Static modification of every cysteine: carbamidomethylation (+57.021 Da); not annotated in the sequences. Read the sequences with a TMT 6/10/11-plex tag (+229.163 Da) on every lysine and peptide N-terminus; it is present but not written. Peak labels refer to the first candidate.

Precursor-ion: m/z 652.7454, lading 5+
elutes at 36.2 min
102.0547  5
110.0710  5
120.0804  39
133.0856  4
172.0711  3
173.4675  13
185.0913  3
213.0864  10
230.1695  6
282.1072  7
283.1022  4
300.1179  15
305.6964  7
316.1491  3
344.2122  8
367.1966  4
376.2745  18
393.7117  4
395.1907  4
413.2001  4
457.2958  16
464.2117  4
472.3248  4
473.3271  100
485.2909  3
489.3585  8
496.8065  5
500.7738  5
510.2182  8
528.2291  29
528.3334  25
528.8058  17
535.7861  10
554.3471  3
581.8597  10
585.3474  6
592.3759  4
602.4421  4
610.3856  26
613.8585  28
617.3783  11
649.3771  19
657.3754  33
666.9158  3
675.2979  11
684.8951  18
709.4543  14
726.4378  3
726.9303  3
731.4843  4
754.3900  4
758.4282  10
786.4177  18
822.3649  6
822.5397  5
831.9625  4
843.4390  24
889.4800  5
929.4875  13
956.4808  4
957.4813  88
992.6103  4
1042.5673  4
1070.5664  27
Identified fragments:
376.2745	y1
473.3271	y2
610.3856	y3
305.6964	y3 2+
709.4543	y4
822.5397	y5
485.2909	y6 2+
528.8058	y7 2+
585.3474	y8 2+
613.8585	y9 2+
649.3771	y10 2+
684.8951	y11 2+
758.4282	y12 2+
831.9625	y13 2+
889.4800	y14 2+
344.2122	b1
457.2958	b2
528.3334	b3
657.3754	b4
786.4177	b5
843.4390	b6
957.4813	b7
1070.5664	b8
592.3759	y3-H2O
992.6103	y7-CH4SO
496.8065	y7-CH4SO 2+
581.8597	y9-CH4SO 2+
617.3783	y10-CH4SO 2+
929.4875	a7
1042.5673	a8
172.0711	int GN
185.0913	int PD-CO
213.0864	int PD
282.1072	int PDS-H2O
300.1179	int PDS
316.1491	int DSL
413.2001	int IPDS
528.2291	int PDSLD
675.2979	int PDSLDF
102.0547	imm(E)
110.0710	imm(H)
120.0804	imm(F)
230.1695	intact tag
Best hit: NIAEEGNIPDSLDFFAAGLSM[Oxidation]IVHPK (prob. 99%)
Modified residues: oxidation on M21
Chemical formula: C141[13C]8H233N33[15N]2O44S
Theoretical neutral mass: 3258.7000 Da
Backbone bonds with an ion: 22 of 25
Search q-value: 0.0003
Protein match: coproporphyrinogen oxidase (CTHT_0005000, G0RY10)

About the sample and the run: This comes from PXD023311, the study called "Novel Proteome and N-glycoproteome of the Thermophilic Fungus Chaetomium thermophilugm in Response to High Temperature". Sample source (organism): Thermochaetoides thermophila. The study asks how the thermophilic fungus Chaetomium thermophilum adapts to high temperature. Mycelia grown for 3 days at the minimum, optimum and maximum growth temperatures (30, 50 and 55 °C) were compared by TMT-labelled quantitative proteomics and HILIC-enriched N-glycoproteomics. Recorded for this sample: strain: CGMCC 3.17990; material: mycelium; medium: CCM medium; time: 3 days growth; temperature: 30, 50 and 55 °C mixed in one TMT set; fraction: 12. Digest: trypsin. Note that the data were acquired on Q Exactive Plus with HCD fragmentation.